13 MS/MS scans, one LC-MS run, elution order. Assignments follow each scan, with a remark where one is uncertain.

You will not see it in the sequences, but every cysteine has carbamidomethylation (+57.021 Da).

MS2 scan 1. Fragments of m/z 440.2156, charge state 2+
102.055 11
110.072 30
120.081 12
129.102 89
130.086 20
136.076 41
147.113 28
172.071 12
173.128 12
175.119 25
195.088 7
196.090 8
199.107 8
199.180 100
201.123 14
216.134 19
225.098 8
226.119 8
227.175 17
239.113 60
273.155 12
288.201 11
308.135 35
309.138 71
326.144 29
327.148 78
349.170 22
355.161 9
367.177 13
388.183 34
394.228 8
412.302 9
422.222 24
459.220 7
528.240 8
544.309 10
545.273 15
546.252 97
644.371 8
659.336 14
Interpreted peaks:
- 147.113: y1
- 172.071: b2
- 129.102: y1-H2O
- 130.086: y1-NH3
Suggested sequence: GNVDTVM(+15.99)K
Confidence: 0.90
Close rivals: none close
Molecular formula: C35H62N10O14S | Explained intensity: 14% | Bond coverage: 2 of 7

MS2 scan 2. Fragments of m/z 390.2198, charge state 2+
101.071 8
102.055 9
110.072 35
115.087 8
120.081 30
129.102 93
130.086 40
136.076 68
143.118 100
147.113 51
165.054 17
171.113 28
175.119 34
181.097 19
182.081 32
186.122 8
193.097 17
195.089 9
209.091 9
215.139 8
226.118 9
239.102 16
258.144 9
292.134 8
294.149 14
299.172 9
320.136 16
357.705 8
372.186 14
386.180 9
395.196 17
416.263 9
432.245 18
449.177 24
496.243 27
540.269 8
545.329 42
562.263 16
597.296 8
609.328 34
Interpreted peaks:
- 147.113: y1
- 294.149: y2
- 395.196: y3
- 496.243: y4
- 609.328: y5
- 171.113: b2
- 129.102: y1-H2O
- 130.086: y1-NH3
- 432.245: y4-CH4SO
- 545.329: y5-CH4SO
- 143.118: a2
Suggested sequence: AVITTM(+15.99)K
Confidence: 0.99
Close rivals: none close
Molecular formula: C33H62N8O11S | Explained intensity: 50% | Bond coverage: 5 of 6

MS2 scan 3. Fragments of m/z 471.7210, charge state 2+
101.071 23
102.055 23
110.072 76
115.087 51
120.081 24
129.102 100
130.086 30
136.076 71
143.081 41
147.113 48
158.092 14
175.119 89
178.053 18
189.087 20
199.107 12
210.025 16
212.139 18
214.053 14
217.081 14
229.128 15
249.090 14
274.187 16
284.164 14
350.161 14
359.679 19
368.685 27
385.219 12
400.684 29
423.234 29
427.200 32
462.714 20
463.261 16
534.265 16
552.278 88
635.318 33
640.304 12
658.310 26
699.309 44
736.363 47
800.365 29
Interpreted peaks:
- 175.119: y1
- 423.234: y3
- 552.278: y4
- 699.309: y5
- 350.161: y5++
- 800.365: y6
- 400.684: y6++
- 143.081: b2
- 158.092: y1-NH3
- 534.265: y4-H2O
- 635.318: y5-CH4SO
- 736.363: y6-CH4SO
- 368.685: y6-CH4SO++
- 427.200: y7-H2O++
- 115.087: a2
- 462.714: p-H2O++
- 249.090: internal TM(+15.99)
- 102.055: immonium E
- 120.081: immonium F
Suggested sequence: AATM(+15.99)ETFR
Confidence: 0.99
Close rivals: none close
Molecular formula: C39H63N11O14S | Explained intensity: 53% | Bond coverage: 5 of 7

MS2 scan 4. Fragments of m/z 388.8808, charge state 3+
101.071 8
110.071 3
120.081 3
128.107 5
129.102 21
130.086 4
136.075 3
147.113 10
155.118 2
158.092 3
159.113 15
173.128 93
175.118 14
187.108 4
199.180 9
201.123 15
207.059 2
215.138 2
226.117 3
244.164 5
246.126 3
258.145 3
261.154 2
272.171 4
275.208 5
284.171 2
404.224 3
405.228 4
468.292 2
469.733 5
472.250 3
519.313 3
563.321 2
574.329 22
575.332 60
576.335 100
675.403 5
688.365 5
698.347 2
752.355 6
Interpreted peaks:
- 147.113: y1
- 275.208: y2
- 752.355: y6
- 469.733: y8++
- 129.102: y1-H2O
- 130.086: y1-NH3
- 187.108: y3-NH3++
- 688.365: y6-CH4SO
- 199.180: a2
Suggested sequence: ILSVNM(+15.99)TDKK
Confidence: 0.90
Close rivals: none close
Molecular formula: C49H89N13O17S | Explained intensity: 15% | Bond coverage: 4 of 9

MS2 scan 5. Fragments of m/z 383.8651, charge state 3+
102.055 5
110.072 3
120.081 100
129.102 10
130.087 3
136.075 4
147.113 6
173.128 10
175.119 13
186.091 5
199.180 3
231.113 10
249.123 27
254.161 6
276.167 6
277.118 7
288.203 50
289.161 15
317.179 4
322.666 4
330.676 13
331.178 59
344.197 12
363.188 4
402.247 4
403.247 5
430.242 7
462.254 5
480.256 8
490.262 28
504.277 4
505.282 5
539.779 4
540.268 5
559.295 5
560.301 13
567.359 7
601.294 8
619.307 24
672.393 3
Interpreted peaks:
- 175.119: y1
- 276.167: y2
- 430.242: y4
- 539.779: y10++
- 186.091: b3
- 344.197: y6-H2O++
- 120.081: immonium F
Suggested sequence: AGGVCFKPGTR
Confidence: 0.98
Close rivals: none close
Molecular formula: C49H80N16O14S | Explained intensity: 29% | Bond coverage: 5 of 10
Further peaks fit a co-eluting peptide: RPPEPLVTDK, 3+, precursor 384.55. Ions: y1 147.113, b2 254.161, y3 363.188, y4 462.254, b4 480.256, y6 672.393

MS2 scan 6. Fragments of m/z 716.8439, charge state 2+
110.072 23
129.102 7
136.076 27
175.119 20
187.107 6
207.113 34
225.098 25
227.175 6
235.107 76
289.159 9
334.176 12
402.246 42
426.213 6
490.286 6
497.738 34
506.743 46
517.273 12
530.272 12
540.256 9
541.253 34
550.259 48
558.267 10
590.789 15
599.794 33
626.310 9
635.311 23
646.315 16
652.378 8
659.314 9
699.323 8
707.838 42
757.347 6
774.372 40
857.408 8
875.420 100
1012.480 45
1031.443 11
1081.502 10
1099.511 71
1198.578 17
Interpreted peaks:
- 175.119: y1
- 289.159: y2
- 402.246: y3
- 1198.578: y10
- 599.794: y10++
- 235.107: b2
- 1031.443: b9
- 590.789: y10-H2O++
- 207.113: a2
- 707.838: p-H2O++
- 136.076: immonium Y
Suggested sequence: SFSSDRSYTLNR
Confidence: 0.90
Close rivals: none close
Molecular formula: C60H93N19O22 | Explained intensity: 33% | Bond coverage: 4 of 11

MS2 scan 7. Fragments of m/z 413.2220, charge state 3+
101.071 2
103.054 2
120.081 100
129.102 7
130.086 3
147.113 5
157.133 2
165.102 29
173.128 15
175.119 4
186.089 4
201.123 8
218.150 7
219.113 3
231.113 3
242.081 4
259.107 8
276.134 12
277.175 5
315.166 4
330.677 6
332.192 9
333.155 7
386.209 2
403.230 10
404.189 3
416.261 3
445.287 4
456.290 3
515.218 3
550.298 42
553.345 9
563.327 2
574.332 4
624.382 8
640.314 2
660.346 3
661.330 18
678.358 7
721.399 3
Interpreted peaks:
- 175.119: y1
- 445.287: y4
- 574.332: y5
- 721.399: y6
- 101.071: a1
- 120.081: immonium F
Suggested sequence: QTSSIFEAAKR
Confidence: 0.90
Close rivals: none close
Molecular formula: C53H88N16O18 | Explained intensity: 31% | Bond coverage: 4 of 10

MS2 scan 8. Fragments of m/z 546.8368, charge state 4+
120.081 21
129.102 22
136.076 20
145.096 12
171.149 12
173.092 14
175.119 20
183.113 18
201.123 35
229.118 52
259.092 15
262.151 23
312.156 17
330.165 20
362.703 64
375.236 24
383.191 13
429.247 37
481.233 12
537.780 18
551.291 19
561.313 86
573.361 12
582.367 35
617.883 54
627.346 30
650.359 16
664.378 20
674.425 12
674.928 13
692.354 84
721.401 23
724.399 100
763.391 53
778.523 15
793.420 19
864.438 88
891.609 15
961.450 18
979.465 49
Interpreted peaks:
- 429.247: y4
- 627.346: y6
- 724.399: y7
- 362.703: y7++
- 778.523: b7
- 891.609: b8
- 582.367: b11++
- 617.883: b12++
- 674.425: b13++
- 129.102: y1-H2O
- 183.113: b2-NH3
- 573.361: b11-H2O++
- 674.928: b13++ iso1
Suggested sequence: AKRPLLVLGSQALLPPTPANK
Confidence: 0.90
Close rivals: none close
Molecular formula: C100H174N28O26 | Explained intensity: 35% | Bond coverage: 8 of 20
Further peaks fit a co-eluting peptide: LDTAMWLSR, 2+, precursor 546.78. Ions: y1 175.119, b2 229.118, y2 262.151, b3 330.165, y3 375.236, y4 561.313, y5 692.354, y6 763.391, y7 864.438, y8 979.465

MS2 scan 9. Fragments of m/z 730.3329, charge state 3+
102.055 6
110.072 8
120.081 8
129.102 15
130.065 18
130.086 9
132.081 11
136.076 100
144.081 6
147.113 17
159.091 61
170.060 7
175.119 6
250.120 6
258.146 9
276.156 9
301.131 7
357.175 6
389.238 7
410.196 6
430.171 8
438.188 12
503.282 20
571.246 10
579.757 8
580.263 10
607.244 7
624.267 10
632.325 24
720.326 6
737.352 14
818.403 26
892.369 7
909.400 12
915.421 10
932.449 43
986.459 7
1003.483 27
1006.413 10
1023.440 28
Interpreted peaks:
- 147.113: y1
- 276.156: y2
- 389.238: y3
- 503.282: y4
- 632.325: y5
- 818.403: y6
- 932.449: y7
- 1003.483: y8
- 301.131: b3
- 438.188: b4
- 624.267: b5
- 737.352: b6
- 909.400: b8
- 1023.440: b9
- 129.102: y1-H2O
- 130.086: y1-NH3
- 258.146: y2-H2O
- 915.421: y7-NH3
- 986.459: y8-NH3
- 1006.413: b9-NH3
- 892.369: b15-NH3++
- 410.196: a4
- 357.175: internal ENL
- 430.171: internal NWE
- 102.055: immonium E
- 110.072: immonium H
- 136.076: immonium Y
- 159.091: immonium W
Suggested sequence: WGGHWLGDNYANWENLEK
Confidence: 0.99
Close rivals: none close
Molecular formula: C101H133N27O29 | Explained intensity: 83% | Bond coverage: 14 of 17

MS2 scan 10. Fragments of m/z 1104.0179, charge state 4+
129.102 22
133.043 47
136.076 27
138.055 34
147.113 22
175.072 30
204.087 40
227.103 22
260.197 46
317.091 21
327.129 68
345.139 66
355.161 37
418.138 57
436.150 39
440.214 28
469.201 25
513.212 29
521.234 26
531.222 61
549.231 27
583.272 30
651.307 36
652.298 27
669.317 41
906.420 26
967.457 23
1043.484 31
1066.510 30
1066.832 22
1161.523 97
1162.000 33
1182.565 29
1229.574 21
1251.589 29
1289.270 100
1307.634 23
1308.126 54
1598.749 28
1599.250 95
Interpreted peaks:
- 147.113: y1
- 260.197: y2
- 906.420: y7
- 1043.484: y8
- 1229.574: y10
- 1307.634: y21++
- 1598.749: y26++
- 175.072: b2
- 436.150: b4
- 549.231: b5
- 129.102: y1-H2O
- 317.091: b3-H2O
- 418.138: b4-H2O
- 531.222: b5-H2O
- 521.234: a5
- 355.161: internal PQE
- 469.201: internal PEGAN
- 583.272: internal PQEID
- 133.043: immonium C(cam)
- 136.076: immonium Y
- 1308.126: y21++ iso1
- 1599.250: y26++ iso1
Suggested sequence: SSCTLPEGANSLPQEIDPTKENQLYFTYSVHWEESDIK
Confidence: 0.90
Close rivals: none close
Molecular formula: C194H290N48O68S | Explained intensity: 51% | Bond coverage: 10 of 37

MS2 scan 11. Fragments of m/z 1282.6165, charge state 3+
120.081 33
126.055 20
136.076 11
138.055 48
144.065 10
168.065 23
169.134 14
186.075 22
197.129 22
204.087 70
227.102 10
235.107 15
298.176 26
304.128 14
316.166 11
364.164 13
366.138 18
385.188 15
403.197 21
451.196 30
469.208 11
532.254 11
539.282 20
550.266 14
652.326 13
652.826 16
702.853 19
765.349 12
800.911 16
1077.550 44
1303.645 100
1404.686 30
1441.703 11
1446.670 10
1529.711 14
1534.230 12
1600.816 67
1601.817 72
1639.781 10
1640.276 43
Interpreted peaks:
- 1077.550: y9
- 539.282: y9++
- 1303.645: y11
- 652.326: y11++
- 1404.686: y12
- 702.853: y12++
- 1600.816: y14
- 800.911: y14++
- 1639.781: y29++
- 235.107: b2
- 469.208: b4
- 364.164: b3-H2O
- 451.196: b4-H2O
- 550.266: b5-H2O
- 169.134: internal VP-CO
- 197.129: internal VP
- 227.102: internal PE
- 298.176: internal PVT
- 120.081: immonium F
- 136.076: immonium Y
- 652.826: y11++ iso1
- 1601.817: y14 iso1
Suggested sequence: FSFSVPDGQPRPSDYGIYTMPVTPEPYQLCAVAR
Confidence: 0.60
Close rivals: none close

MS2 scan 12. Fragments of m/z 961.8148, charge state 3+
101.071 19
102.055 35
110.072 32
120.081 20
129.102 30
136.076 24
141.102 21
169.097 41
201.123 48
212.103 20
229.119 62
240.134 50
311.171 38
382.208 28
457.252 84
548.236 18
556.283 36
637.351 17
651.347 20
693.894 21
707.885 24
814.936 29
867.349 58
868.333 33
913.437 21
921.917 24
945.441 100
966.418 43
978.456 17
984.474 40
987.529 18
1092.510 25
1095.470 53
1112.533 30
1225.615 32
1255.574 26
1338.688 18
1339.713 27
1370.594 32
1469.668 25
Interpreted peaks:
- 457.252: y4
- 945.441: y8
- 1092.510: y9
- 1255.574: y10
- 1370.594: y11
- 1469.668: y12
- 229.119: b2
- 651.347: b11++
- 707.885: b12++
- 814.936: b14++
- 201.123: a2
- 101.071: immonium Q
- 102.055: immonium E
- 110.072: immonium H
- 120.081: immonium F
- 136.076: immonium Y
Suggested sequence: DLLEDKILHSHLVDYFPEFDGPQR
Confidence: 0.90
Close rivals: none close
Molecular formula: C132H195N33O40 | Explained intensity: 45% | Bond coverage: 8 of 23

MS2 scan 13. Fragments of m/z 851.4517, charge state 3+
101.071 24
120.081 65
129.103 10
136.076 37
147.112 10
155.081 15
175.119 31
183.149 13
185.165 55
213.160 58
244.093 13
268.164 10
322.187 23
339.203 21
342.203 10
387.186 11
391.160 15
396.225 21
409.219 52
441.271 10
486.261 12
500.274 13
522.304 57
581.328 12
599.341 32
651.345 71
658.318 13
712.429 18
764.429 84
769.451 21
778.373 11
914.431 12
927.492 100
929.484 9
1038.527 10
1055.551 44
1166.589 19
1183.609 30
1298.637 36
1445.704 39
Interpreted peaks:
- 175.119: y1
- 322.187: y2
- 409.219: y3
- 522.304: y4
- 651.345: y5
- 764.429: y6
- 927.492: y7
- 1055.551: y8
- 1183.609: y9
- 1298.637: y10
- 1445.704: y11
- 213.160: b2
- 441.271: b4
- 599.341: b6
- 712.429: b7
- 769.451: b8
- 1038.527: y8-NH3
- 1166.589: y9-NH3
- 778.373: y12-H2O++
- 581.328: b6-H2O
- 185.165: a2
- 155.081: internal GP
- 244.093: internal DQ
- 268.164: internal IGP
- 339.203: internal PLQ
- 342.203: internal LLD
- 387.186: internal LDTG
- 391.160: internal QFD
- 396.225: internal GPLQ
- 101.071: immonium Q
- 120.081: immonium F
- 136.076: immonium Y
Suggested sequence: VLLDTGIGPLQFDQQYLELSFR
Confidence: 0.99
Close rivals: none close
Molecular formula: C118H182N28O35 | Explained intensity: 92% | Bond coverage: 16 of 21

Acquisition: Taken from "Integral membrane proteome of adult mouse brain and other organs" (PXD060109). The biological material was derived from Mus musculus. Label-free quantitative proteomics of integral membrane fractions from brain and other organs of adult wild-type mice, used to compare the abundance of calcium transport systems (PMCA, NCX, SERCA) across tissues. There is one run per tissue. The sample: genotype: wild type; material: intestine; extract: integral membrane fraction (carbonate-extracted); time: adult. Protease: trypsin.